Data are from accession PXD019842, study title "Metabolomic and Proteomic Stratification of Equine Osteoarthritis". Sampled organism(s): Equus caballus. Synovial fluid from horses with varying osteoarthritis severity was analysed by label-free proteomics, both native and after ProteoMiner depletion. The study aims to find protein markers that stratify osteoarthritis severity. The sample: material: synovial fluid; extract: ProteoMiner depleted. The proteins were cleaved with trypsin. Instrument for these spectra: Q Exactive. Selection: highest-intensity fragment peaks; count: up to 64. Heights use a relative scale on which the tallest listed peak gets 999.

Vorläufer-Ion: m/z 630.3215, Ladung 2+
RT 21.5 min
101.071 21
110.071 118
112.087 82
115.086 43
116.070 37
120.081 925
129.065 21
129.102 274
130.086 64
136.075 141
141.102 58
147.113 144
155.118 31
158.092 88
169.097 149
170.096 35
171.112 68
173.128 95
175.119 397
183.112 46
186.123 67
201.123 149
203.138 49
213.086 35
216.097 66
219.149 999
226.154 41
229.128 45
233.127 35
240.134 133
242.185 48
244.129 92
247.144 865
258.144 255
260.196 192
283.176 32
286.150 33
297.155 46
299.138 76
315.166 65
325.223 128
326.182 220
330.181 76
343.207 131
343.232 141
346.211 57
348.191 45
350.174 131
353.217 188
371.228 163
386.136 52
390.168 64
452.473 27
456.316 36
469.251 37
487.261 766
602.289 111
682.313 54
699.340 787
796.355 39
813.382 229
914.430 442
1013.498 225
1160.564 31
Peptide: VFVTNPDGSPAR
Estimated confidence: 0.99
Modified residues: none
Elemental formula: C55H86N16O18
Error: -1.7 ppm
Explained intensity: 72%
Cleavages seen: 9 of 11
Species: Equus caballus
Cleavage: one end was not made by the enzyme
Residues whose order the peaks leave open: G8-S9, P10-A11
Fragment ions: {"immonium R-17": 112.087, "immonium F": 120.081, "internal PA-28": 141.102, "y1-17": 158.092, "internal PA": 169.097, "internal VT-28": 173.128, "y1": 175.119, "internal VT-18": 183.112, "internal VT": 201.123, "internal PD": 213.086, "internal TN": 216.097, "a2": 219.149, "y2-17": 229.128, "b2": 247.144, "internal VTN-18": 297.155, "internal VTN": 315.166, "y3-17": 326.182, "internal FVT-18": 330.181, "y3": 343.207, "b3": 346.211, "internal FVT": 348.191, "y7^2+": 350.174, "y5-18": 469.251, "y5": 487.261, "y6": 602.289, "y7-17": 682.313, "y7": 699.340, "y8-17": 796.355, "y8": 813.382, "y9": 914.430, "y10": 1013.498, "y11": 1160.564}